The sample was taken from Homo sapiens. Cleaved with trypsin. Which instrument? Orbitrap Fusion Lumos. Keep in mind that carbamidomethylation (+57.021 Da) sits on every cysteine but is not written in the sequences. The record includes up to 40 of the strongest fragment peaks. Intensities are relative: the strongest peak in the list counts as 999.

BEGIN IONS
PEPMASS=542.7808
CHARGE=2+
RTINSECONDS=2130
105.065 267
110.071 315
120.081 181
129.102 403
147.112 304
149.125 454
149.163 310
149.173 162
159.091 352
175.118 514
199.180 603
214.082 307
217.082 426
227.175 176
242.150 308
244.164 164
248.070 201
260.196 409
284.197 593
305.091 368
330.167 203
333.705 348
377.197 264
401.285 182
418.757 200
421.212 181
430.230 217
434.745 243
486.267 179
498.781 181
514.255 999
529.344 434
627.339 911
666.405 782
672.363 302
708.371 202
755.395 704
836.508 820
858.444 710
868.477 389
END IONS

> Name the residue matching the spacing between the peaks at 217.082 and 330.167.
They sit 113.085 apart, and that matches leucine or isoleucine (L/I) (residue mass 113.084).

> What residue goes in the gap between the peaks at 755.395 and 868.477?
The peaks are 113.082 apart, matching leucine or isoleucine (L/I) with residue mass 113.084.

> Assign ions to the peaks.
175.118  y1
377.197  y3
514.255  y4
627.339  y5
755.395  y6
868.477  y7
434.745  y7++
217.082  b2
330.167  b3
708.371  b6
110.071  imm(H)

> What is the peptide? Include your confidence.
  TDLQLHMAR, confident, 99%
Probable second peptide in the scan: SCGLHQLLR, charge 2, m/z 542.29; its peaks: b2 248.070, b3 305.091, y3 401.285, y4 529.344, y5 666.405, y7 836.508